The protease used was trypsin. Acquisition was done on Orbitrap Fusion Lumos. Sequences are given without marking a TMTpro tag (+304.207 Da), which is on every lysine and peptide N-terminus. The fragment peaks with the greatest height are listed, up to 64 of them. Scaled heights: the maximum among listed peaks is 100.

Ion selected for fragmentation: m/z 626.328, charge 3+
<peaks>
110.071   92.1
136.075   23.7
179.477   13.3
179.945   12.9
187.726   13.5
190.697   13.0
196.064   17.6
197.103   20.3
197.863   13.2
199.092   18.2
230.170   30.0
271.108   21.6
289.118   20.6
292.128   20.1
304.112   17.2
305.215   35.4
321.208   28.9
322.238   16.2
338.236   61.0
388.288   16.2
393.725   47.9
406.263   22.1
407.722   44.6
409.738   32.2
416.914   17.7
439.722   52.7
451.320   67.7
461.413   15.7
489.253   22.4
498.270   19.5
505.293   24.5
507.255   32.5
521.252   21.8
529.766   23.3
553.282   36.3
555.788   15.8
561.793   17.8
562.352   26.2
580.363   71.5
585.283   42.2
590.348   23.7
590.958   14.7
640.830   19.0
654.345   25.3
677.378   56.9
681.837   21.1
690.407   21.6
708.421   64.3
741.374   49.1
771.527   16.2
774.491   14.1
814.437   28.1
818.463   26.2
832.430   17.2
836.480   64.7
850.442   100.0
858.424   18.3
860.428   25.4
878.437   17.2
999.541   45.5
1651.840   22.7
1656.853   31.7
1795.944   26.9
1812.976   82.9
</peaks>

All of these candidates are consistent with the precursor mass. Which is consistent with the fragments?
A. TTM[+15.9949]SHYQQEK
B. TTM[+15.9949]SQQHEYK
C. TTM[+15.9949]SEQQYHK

Selected: A, TTM[+15.9949]SHYQQEK.

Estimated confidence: confident, 99%
Annotation: H immonium at 110.07, Y immonium at 136.08, whole tag at 305.22, b1 at 406.26, y4-H2O++ at 409.74, b5++ at 439.72, y1 at 451.32, b6++ at 521.25, y2-H2O at 562.35, y2 at 580.36, b7++ at 585.28, b3-CH4SO at 590.35, b3 at 654.35, b4-CH4SO at 677.38, y3-H2O at 690.41, y3 at 708.42, b4 at 741.37, b5-CH4SO at 814.44, y4-H2O at 818.46, y4 at 836.48, a5 at 850.44, b5-H2O at 860.43, b5 at 878.44, y5 at 999.54